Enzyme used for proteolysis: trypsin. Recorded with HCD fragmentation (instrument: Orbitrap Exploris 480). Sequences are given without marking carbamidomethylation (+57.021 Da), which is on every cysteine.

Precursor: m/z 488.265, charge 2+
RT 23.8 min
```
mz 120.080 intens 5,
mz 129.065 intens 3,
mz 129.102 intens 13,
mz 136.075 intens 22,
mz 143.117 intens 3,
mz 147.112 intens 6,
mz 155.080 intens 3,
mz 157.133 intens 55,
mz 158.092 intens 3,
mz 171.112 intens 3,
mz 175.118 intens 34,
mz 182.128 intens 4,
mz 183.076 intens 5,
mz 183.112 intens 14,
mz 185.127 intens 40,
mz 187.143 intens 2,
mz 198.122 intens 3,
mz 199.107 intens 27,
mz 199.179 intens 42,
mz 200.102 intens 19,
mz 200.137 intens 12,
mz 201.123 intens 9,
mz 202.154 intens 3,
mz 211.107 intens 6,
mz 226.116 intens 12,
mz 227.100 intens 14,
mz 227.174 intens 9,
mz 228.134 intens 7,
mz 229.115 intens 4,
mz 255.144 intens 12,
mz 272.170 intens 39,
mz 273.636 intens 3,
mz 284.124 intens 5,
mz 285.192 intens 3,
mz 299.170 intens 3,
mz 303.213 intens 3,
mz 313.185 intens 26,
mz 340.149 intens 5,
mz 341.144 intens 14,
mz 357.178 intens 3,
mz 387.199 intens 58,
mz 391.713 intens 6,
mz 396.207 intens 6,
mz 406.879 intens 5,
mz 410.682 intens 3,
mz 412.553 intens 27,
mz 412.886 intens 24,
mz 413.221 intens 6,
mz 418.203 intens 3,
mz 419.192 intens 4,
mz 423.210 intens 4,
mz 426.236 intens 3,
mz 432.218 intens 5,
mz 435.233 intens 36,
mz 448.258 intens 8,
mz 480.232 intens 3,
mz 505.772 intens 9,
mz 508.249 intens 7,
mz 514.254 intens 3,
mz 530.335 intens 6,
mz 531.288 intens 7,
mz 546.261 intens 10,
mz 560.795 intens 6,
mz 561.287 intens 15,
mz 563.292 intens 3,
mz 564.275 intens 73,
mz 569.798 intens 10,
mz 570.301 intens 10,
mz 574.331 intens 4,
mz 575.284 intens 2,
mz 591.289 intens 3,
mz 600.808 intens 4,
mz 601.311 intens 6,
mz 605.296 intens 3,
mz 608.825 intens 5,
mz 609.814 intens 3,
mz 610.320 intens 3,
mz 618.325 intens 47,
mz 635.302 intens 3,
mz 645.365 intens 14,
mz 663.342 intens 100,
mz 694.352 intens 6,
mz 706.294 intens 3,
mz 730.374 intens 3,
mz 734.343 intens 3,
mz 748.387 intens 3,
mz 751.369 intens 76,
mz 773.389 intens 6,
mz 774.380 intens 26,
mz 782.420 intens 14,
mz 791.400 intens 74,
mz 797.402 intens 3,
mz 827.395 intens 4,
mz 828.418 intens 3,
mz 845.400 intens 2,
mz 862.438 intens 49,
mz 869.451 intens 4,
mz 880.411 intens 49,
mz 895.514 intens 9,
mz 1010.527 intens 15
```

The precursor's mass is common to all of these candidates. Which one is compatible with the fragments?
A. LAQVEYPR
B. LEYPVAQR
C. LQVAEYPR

Best fit: A

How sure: 0.99
Assigned peaks: 136.075 -> Y immonium; 157.133 -> a2+; 158.092 -> y1-NH3+; 175.118 -> y1+; 185.127 -> b2+; 200.102 -> int. AQ; 200.137 -> int. QV-CO; 201.123 -> int. VE-CO; 211.107 -> int. VE-H2O; 228.134 -> int. QV; 229.115 -> int. VE; 255.144 -> y2-NH3+; 272.170 -> y2+; 273.636 -> y4-H2O++; 285.192 -> a3+; 299.170 -> int. AQV; 313.185 -> b3+; 387.199 -> y6-H2O++; 396.207 -> y6++; 418.203 -> y3-NH3+; 423.210 -> y7-NH3++; 435.233 -> y3+; 546.261 -> y4-H2O+; 564.275 -> y4+; 663.342 -> y5+; 773.389 -> y6-H2O+; 774.380 -> y6-NH3+; 791.400 -> y6+; 862.438 -> y7+